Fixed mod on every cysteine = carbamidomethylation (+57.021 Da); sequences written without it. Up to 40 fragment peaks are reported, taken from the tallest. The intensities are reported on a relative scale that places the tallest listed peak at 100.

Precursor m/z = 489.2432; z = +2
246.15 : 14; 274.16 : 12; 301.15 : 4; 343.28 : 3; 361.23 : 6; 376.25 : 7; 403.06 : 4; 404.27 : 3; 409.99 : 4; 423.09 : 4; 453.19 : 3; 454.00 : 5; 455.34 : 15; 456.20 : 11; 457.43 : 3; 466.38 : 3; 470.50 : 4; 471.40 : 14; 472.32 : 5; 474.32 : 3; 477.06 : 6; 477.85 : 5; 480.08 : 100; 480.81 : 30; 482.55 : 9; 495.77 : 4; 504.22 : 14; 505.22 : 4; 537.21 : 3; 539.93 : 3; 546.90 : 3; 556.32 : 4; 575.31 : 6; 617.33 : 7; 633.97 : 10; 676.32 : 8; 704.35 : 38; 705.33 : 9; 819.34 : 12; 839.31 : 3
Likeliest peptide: GTDESLVEK [low, 50%]; CLSIQSNR [very low, 20%]
Another sequence also explains some of the peaks.
Precursor neutral mass: 976.472 Da
Assignments (first sequence): 246.15 -> a(3) | 274.16 -> b(3) | 403.06 -> b(4) | 471.40 -> y(4)-NH3 | 472.32 -> y(4)-NH3 13C | 480.08 -> parent-H2O²⁺ | 704.35 -> y(6) | 705.33 -> y(6) 13C | 819.34 -> y(7)

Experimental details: Origin (species): Magallana gigas. Sample conditions: material: gill mitochondria; extract: phosphoprotein-enriched mitochondrial proteins. The protein sample was treated with trypsin for digestion. Low-resolution MS/MS; allow 0.5 m/z on fragment masses.